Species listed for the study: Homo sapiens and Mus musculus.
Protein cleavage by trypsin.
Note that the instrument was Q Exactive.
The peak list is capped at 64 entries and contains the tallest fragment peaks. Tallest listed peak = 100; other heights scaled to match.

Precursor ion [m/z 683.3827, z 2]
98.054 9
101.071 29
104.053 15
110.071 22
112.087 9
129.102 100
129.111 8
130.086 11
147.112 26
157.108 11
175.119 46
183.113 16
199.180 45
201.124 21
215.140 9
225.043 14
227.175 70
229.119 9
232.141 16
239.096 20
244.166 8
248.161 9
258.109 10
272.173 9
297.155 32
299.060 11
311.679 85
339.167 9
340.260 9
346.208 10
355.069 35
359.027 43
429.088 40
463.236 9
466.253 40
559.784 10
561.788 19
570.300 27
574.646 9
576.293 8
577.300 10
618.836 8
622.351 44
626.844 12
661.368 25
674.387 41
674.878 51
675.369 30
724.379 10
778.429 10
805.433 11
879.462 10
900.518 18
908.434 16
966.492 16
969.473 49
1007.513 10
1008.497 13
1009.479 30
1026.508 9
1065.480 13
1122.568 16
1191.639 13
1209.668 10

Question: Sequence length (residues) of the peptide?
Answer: Peptide length = 12 residues.

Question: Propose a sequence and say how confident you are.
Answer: ILITTSDRPHGR
Certainty: very high, 99%

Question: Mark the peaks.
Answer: imm(H) = 110.071; imm(R-NH3) = 112.087; y1-H2O = 157.108; y1 = 175.119; a2 = 199.180; internal-IT = 215.140; b2 = 227.175; y2 = 232.141; b3 = 340.260; y8²⁺ = 463.236; y4 = 466.253; y10-NH3²⁺ = 561.788; y10²⁺ = 570.300; y5 = 622.351; y11²⁺ = 626.844; p-H2O²⁺ = 674.387; p-NH3²⁺ = 674.878; b8 = 900.518; y8-NH3 = 908.434; y9-H2O = 1008.497; y9-NH3 = 1009.479; y9 = 1026.508; y10-NH3 = 1122.568; b11 = 1191.639

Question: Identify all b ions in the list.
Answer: b2, b3, b8 and b11.